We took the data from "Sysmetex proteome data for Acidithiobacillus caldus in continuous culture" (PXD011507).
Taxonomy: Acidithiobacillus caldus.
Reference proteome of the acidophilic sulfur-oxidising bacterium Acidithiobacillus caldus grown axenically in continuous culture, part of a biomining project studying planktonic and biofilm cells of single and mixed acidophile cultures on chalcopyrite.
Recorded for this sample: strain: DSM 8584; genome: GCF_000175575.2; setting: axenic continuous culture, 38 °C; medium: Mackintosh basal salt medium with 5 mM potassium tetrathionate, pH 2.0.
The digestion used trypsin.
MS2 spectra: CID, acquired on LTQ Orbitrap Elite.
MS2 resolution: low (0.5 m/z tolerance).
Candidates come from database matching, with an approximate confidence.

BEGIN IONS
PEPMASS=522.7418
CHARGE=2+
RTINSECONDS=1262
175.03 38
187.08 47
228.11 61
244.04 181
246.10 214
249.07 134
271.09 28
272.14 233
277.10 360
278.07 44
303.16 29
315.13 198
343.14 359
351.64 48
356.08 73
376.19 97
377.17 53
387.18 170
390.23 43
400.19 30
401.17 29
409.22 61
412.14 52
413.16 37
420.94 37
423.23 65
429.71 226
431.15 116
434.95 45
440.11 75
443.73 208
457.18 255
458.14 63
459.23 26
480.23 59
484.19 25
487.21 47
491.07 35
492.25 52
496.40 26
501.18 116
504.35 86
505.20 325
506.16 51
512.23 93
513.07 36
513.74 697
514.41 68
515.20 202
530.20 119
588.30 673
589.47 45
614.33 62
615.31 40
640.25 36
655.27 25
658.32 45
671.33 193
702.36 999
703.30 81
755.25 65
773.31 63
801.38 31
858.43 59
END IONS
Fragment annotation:
- 175.03: y1+
- 228.11: b2-H2O+
- 246.10: b2+
- 249.07: y4-H2O++
- 272.14: y2+
- 356.08: b3-H2O+
- 387.18: y3+
- 400.19: y7++
- 431.15: b4+
- 443.73: y8++
- 512.23: b5-H2O+
- 513.07: b5-H2O+ 13C
- 513.74: parent-H2O++
- 515.20: y4+
- 530.20: b5+
- 614.33: y5+
- 640.25: b6-H2O+
- 658.32: b6+
- 671.33: y6+
- 755.25: b7-H2O+
- 773.31: b7+
Candidate: [+43.0058]-DSQGVQDPR (0.70)